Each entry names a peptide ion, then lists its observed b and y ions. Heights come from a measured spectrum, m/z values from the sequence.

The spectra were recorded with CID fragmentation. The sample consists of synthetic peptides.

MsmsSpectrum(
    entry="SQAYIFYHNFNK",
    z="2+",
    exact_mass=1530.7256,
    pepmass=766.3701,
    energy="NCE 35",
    mass_to_charge=[1385.627,1316.642,1271.584,1245.605,1124.516,1082.542,1010.473,969.458,873.414,822.389,722.854,710.351,693.317,659.326,623.306,563.282,562.762,541.775,522.267,505.740,450.198,408.224,287.135,261.156,216.098],
    height=[0.110,0.250,0.120,0.250,0.090,0.520,0.170,1.000,0.040,0.400,0.030,0.060,0.050,0.710,0.130,0.100,0.010,0.020,0.200,0.030,0.130,0.050,0.170,0.030,0.020],
    annotation=["b11","y10","b10","y9","b9","y8","b8","y7","b7","y6","y11^2","b6","b11^2","y5","y9^2","b5","b9^2","y8^2","y4","b8^2","b4","y3","b3","y2","b2"]
)

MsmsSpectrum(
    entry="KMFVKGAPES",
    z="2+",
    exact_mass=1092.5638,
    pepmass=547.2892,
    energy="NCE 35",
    mass_to_charge=[988.528,965.476,859.486,834.436,762.433,691.396,687.367,634.375,588.299,506.280,494.768,483.242,460.204,430.247,417.721,407.211,403.182,332.145,260.143,235.092],
    height=[0.030,1.000,0.030,0.687,0.388,0.030,0.194,0.373,0.194,0.239,0.911,0.104,0.090,0.075,0.015,0.209,0.045,0.507,0.090,0.030],
    annotation=["b9","y9","b8","y8","b7","b6","y7","b5","y6","b4","b9^2","y9^2","y5","b8^2","y8^2","b3","y4","y3","b2","y2"]
)

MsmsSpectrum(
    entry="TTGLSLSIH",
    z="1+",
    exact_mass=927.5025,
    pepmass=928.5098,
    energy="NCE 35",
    mass_to_charge=[827.462,773.440,726.414,669.393,660.356,573.324,556.309,469.277,460.240,373.208,356.193,269.161],
    height=[0.148,0.704,1.000,0.185,0.370,0.333,0.667,0.444,0.074,0.111,0.815,0.074],
    annotation=["y8","b8","y7","y6","b7","b6","y5","y4","b5","b4","y3","y2"]
)

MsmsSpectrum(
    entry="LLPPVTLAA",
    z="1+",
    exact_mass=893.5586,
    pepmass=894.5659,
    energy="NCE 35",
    mass_to_charge=[805.518,734.481,668.398,621.397,520.349],
    height=[0.250,0.210,1.000,0.040,0.010],
    annotation=["b8","b7","y7","b6","b5"]
)

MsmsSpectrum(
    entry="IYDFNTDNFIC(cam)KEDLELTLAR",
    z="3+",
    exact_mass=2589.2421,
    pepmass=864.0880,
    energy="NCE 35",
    mass_to_charge=[1347.694,1243.563,1239.086,1208.573,1187.663,1173.054,1157.555,1130.479,1116.512,1100.041,1065.988,1059.568,1026.507,1009.446,983.411,969.485,944.925,930.525,918.962,888.383,830.869,815.499,804.427,766.348,754.341,730.893,702.414,674.350,653.293,594.335,573.372,539.250,460.288,392.182,359.240,277.155],
    height=[0.010,0.030,0.140,0.020,0.010,0.020,1.000,0.010,0.060,0.270,0.040,0.050,0.270,0.100,0.010,0.140,0.040,0.110,0.100,0.110,0.070,0.090,0.040,0.020,0.020,0.100,0.130,0.140,0.020,0.050,0.140,0.020,0.110,0.060,0.030,0.030],
    annotation=["y11","b10","y20^2","b20^2","y10","b19^2","y19^2","b9","b18^2","y18^2","b17^2","y9","y17^2","b16^2","b8","y16^2","b15^2","y8","y15^2","b14^2","b13^2","y7","y13^2","b12^2","b6","y12^2","y6","y11^2","b5","y10^2","y5","b4","y4","b3","y3","b2"]
)

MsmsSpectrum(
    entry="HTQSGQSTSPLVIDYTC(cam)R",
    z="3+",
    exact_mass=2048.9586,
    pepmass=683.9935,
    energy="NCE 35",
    mass_to_charge=[1223.601,1136.577,1124.533,1039.524,956.957,938.431,926.440,914.396,858.415,842.404,827.364,807.892,798.888,770.377,726.317,714.288,706.348,668.846,662.832,639.284,612.304,599.261,568.792,562.770,520.266,511.226,506.228,463.724,457.702,454.204,436.197,414.186,367.172,363.662,357.647,335.150,300.134],
    height=[0.090,0.110,0.070,0.020,0.010,0.060,0.150,0.250,0.210,0.020,0.620,0.190,0.050,0.030,0.200,0.490,0.020,0.580,0.100,0.140,1.000,0.430,0.540,0.190,0.020,0.020,0.060,0.050,0.040,0.020,0.140,0.080,0.020,0.020,0.020,0.090,0.010],
    annotation=["b12","y9","b11","y8","y17^2","b17^2","y7","b9","b16^2","y15^2","b8","b15^2","y14^2","y13^2","b7","y5","y12^2","b13^2","y11^2","b6","b12^2","y4","y9^2","b11^2","y8^2","b5","b10^2","y7^2","b9^2","b4","y3","b8^2","b3","b7^2","y5^2","y2","y4^2"]
)

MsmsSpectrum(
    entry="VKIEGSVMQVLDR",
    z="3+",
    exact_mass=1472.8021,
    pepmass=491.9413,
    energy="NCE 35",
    mass_to_charge=[1071.587,972.518,860.466,844.460,761.397,713.419,687.874,650.352,630.357,623.827,614.351,592.839,567.285,536.297,527.319,502.298,486.763,474.253,470.297,430.737,422.733,403.230,381.202,357.213,341.255,315.682,307.679,290.146,251.653,228.171,175.119],
    height=[0.010,0.100,0.010,0.210,0.090,0.420,0.010,0.060,0.500,0.090,0.120,0.140,0.030,0.710,0.140,0.720,0.020,0.220,0.190,0.060,0.240,1.000,0.360,0.060,0.050,0.180,0.020,0.230,0.080,0.050,0.060],
    annotation=["b10","b9","y7","b8","y6","b7","y12^2","b12^2","y5","y11^2","b6","b11^2","y10^2","b10^2","b5","y4","b9^2","y8^2","b4","y7^2","b8^2","y3","y6^2","b7^2","b3","y5^2","b6^2","y2","y4^2","b2","y1"]
)

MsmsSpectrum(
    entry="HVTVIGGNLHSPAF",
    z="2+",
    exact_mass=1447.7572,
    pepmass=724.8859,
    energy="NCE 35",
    mass_to_charge=[1311.706,1212.648,1115.596,1111.589,1028.564,1012.521,899.437,891.505,842.416,785.394,778.421,671.351,664.378,656.356,642.346,607.356,606.828,558.267,556.298,550.335,514.785,506.764,437.251,421.711,421.208,393.201,389.714,338.182,334.176,237.123],
    height=[0.040,0.460,0.380,0.110,0.250,0.270,0.350,0.190,0.110,0.020,0.040,0.080,0.120,0.040,1.000,0.130,0.130,0.260,0.030,0.190,0.070,0.040,0.340,0.050,0.120,0.030,0.020,0.060,0.150,0.170],
    annotation=["y13","b12","b11","y11","b10","y10","y9","b9","y8","y7","b8","y6","b7","y13^2","b13^2","b6","b12^2","y5","y11^2","b5","b10^2","y10^2","b4","y8^2","y4","y7^2","b8^2","b3","y3","y2"]
)

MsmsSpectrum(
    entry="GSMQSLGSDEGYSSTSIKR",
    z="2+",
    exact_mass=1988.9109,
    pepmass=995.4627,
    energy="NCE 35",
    mass_to_charge=[1815.807,1687.712,1586.766,1499.734,1386.650,1329.628,1299.516,1242.596,1212.484,1127.569,1049.420,998.527,966.952,941.505,923.436,863.356,857.916,793.886,778.442,750.370,748.329,691.410,661.297,604.378,503.330,491.192,404.160],
    height=[0.044,0.022,0.244,0.222,1.000,0.311,0.044,0.222,0.044,0.511,0.044,0.044,0.089,0.178,0.089,0.089,0.044,0.178,0.333,0.044,0.044,0.133,0.022,0.133,0.067,0.044,0.044],
    annotation=["b18","b17","y15","y14","y13","y12","b13","y11","b12","y10","b11","y9","y18^2","y8","y17^2","b9","y16^2","y15^2","y7","y14^2","b8","y6","b7","y5","y4","b5","b4"]
)

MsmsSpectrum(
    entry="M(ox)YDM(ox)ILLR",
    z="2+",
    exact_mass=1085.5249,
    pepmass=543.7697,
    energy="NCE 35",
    mass_to_charge=[939.497,912.421,799.336,776.433,686.252,661.407,573.168,514.371,470.252,426.133,401.287,388.720,311.106,288.203,175.119],
    height=[0.120,0.190,0.210,1.000,0.170,0.290,0.100,0.240,0.060,0.130,0.570,0.020,0.200,0.530,0.180],
    annotation=["y7","b7","b6","y6","b5","y5","b4","y4","y7^2","b3","y3","y6^2","b2","y2","y1"]
)